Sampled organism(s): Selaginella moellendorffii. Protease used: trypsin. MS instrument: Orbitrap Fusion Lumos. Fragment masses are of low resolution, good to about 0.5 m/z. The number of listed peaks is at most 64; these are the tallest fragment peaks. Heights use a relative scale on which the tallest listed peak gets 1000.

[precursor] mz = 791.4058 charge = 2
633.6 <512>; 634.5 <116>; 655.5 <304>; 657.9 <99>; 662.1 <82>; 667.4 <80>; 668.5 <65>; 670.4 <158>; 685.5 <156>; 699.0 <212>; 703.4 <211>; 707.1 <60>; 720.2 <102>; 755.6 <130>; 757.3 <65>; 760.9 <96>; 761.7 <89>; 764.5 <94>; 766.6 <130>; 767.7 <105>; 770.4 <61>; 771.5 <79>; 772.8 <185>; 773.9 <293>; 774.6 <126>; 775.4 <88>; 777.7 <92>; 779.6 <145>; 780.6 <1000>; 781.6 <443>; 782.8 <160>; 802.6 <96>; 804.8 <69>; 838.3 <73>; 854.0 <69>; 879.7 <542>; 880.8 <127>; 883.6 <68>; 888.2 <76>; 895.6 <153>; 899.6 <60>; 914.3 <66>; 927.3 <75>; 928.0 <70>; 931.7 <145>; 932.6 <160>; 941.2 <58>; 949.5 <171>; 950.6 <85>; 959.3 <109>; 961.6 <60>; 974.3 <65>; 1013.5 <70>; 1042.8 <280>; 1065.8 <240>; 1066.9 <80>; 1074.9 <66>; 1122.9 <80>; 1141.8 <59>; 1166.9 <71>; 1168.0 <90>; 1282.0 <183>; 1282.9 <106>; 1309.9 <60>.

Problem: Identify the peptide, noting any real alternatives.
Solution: NSVDTWVFPTLFR
How sure: 99%

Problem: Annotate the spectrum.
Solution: y5 at 633.6 | y5 isotope at 634.5 | b6-H2O at 685.5 | b6 at 703.4 | a7 at 774.6 | y6 at 780.6 | y6 isotope at 781.6 | b7 at 802.6 | y7 at 879.7 | y7 isotope at 880.8 | b8-NH3 at 932.6 | b8 at 949.5 | b8 isotope at 950.6 | y8 at 1065.8 | y8 isotope at 1066.9 | y9 at 1166.9 | y10 at 1282.0 | y10 isotope at 1282.9

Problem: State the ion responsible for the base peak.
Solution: m/z 780.6 is due to y6, that is, the last 6 residues (FPTLFR), charge 1+.

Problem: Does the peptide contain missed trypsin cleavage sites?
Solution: No missed cleavages.

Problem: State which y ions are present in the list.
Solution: y5, y6, y7, y8, y9 and y10.

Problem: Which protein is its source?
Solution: 4-alpha-glucanotransferase (SELMODRAFT_268243, D8S7D7), residues 489 to 501 (other genes whose proteins hold it: 1).